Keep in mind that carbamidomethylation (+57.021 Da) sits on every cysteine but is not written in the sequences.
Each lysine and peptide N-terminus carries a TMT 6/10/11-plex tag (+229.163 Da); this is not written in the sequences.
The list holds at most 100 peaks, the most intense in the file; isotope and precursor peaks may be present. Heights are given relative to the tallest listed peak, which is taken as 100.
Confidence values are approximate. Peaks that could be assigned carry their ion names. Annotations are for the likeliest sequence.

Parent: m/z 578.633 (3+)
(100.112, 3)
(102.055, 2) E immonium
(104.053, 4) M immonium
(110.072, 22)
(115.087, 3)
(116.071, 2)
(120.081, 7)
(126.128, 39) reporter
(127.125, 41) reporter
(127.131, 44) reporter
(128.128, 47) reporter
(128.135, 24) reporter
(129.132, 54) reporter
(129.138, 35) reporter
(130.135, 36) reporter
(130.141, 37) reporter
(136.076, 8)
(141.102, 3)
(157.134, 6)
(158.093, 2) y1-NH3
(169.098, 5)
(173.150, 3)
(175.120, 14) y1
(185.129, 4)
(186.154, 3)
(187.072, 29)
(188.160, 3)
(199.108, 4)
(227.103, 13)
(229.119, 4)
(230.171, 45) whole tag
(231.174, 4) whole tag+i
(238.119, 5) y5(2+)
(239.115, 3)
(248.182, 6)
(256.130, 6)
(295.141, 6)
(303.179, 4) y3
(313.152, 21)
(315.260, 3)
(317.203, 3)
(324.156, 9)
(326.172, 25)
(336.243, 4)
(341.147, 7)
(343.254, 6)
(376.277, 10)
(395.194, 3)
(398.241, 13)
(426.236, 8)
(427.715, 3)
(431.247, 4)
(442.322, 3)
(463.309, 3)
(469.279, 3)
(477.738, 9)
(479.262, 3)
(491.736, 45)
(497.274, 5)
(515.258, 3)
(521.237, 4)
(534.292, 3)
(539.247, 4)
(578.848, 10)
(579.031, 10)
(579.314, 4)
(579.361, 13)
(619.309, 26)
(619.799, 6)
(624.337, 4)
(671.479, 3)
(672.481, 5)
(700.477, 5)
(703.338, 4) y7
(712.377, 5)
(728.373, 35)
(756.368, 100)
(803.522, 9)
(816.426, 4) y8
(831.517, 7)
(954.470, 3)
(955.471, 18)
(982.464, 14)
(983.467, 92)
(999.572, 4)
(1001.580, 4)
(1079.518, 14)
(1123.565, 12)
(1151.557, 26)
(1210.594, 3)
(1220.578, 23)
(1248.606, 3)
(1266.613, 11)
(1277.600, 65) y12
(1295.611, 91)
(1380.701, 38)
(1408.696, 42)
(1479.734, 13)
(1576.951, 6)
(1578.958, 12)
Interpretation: VQMGWSIEVGDGAR (prob. 0.90)
Modified residues: only the fixed ones; Elemental formula: C72[13C]4H121N20[15N]O23S; Calculated mass: 1732.8769 Da; Intensity explained: 33%; Cleavages seen: 6 of 13; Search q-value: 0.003; Protein: Zona pellucida sperm-binding protein 2 (ZP2, Q05996); Location: 180-193; Order not shown by the fragments: V1-Q2, M3-S6, E8-V9, G10-D11, G12-A13

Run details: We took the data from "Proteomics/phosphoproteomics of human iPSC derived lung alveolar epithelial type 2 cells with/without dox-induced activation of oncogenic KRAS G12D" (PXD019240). Sample organism: Homo sapiens. Recorded for this sample: strain: iPSC line with NKX2-1 GFP and SFTPC tdTomato reporters; material: iPSC-derived alveolar epithelial type 2 cells; genotype: doxycycline-inducible KRAS G12D in AAVS1; extract: whole proteome; tmt mix: doxycycline vs vehicle. Digestion protease: trypsin. For these measurements the instrument was Q Exactive HF-X. Note that fragments of known charge are reported as if singly charged.